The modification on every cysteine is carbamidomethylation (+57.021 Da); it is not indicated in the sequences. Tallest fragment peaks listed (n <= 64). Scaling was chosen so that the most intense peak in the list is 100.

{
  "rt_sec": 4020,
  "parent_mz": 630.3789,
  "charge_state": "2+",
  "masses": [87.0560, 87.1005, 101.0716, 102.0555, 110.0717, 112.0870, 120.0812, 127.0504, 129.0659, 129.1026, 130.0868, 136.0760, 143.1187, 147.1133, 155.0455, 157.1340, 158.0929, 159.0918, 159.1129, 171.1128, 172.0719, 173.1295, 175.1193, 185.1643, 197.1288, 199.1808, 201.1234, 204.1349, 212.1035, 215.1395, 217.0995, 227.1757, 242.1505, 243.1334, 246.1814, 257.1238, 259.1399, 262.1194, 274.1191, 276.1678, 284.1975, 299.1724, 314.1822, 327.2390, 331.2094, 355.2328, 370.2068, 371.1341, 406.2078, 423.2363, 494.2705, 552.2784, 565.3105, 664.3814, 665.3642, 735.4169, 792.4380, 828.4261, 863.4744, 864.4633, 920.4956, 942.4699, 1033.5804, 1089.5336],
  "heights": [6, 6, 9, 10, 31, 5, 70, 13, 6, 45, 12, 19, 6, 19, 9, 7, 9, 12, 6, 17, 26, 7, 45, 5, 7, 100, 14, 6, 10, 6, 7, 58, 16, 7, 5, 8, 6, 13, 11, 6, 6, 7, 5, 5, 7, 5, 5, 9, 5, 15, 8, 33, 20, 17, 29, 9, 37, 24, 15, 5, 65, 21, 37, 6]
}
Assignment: LLLGAGAVAYGVR (confidence 0.99)
Mass error: +2.8 ppm; Explained intensity: 50%; Bonds covered: 10 of 12; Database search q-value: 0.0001; From protein: Prohibitin (PHB2, A0ABI7YQ03); Residues: 25-37
Fragment annotation: [(101.0716, "int(GA-CO)"), (112.0870, "immonium R-NH3"), (129.0659, "int(GA)"), (136.0760, "immonium Y"), (143.1187, "int(LG-CO)"), (158.0929, "y1-NH3+"), (171.1128, "int(LG)"), (175.1193, "y1+"), (199.1808, "a2+"), (227.1757, "b2+"), (242.1505, "int(LGA)"), (257.1238, "int(GAGA)"), (284.1975, "int(LLG)"), (299.1724, "int(LGAG)"), (314.1822, "y3-NH3+"), (331.2094, "y3+"), (355.2328, "int(LLGA)"), (494.2705, "y4+"), (565.3105, "y5+"), (664.3814, "y6+"), (735.4169, "y7+"), (792.4380, "y8+"), (863.4744, "y9+"), (920.4956, "y10+"), (1033.5804, "y11+")]
Likely interfering peptide: GNFNYIEFTR, 2+, precursor 630.80. Ions: b2+ 172.0719, y2+ 276.1678, y3+ 423.2363, y4+ 552.2784, y5+ 665.3642, y6+ 828.4261, y7+ 942.4699, y8+ 1089.5336

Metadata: Source organism: Felis catus. Experimental condition: material: brain tissue; health: healthy. Protein digestion was performed with trypsin. Which instrument and fragmentation? Q Exactive HF and HCD.